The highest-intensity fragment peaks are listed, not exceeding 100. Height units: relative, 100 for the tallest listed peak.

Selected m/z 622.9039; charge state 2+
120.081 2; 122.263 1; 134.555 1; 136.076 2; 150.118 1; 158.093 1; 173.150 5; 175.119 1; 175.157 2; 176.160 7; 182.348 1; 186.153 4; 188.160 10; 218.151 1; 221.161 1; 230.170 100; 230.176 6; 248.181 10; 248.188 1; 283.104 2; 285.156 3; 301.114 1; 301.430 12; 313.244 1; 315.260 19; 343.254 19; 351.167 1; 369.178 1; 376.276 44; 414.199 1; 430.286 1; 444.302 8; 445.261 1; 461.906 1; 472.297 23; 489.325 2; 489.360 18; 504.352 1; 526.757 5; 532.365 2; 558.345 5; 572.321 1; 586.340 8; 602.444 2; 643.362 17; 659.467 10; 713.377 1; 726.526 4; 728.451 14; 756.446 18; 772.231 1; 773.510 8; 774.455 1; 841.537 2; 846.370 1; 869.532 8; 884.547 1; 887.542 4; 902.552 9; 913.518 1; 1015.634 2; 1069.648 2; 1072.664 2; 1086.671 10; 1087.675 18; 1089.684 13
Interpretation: (tmt)-LENGLIK(tmt) [tentative]; or (tmt)-IENGLLK(tmt) [speculative]; or (tmt)-LENGLLK(tmt) [speculative]
I/L variants: identical fragment masses.
Observed mass: 1243.793 Da
Annotation (best match): 376.276 y1+ +K(tmt); 489.360 y2+ +I; 602.444 y3+ +L; 659.467 y4+ +G; 773.510 y5+ +N; 902.552 y6+ +E; 343.254 b1+ +(tmt)-L; 472.297 b2+ +E; 586.340 b3+ +N; 643.362 b4+ +G; 756.446 b5+ +L; 869.532 b6+ +I; 884.547 y6-H2O+; 315.260 a1+; 444.302 a2+; 558.345 a3+; 728.451 a5+; 841.537 a6+; 283.104 internal ENG-H2O; 285.156 internal NGL; 301.114 internal ENG; 414.199 internal ENGL; 230.170 tag ion

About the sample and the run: The sample material stems from Mus musculus. The sample: run type: fraction series; material: hippocampus; time: 12 months of age; extract: RIPA-insoluble fraction (8 M urea, 2% SDS); tmt mix: wild type and N40K transgenic; fraction: 15. Digestion: trypsin. The measurements used Q Exactive HF as the mass spectrometer and HCD for fragmentation.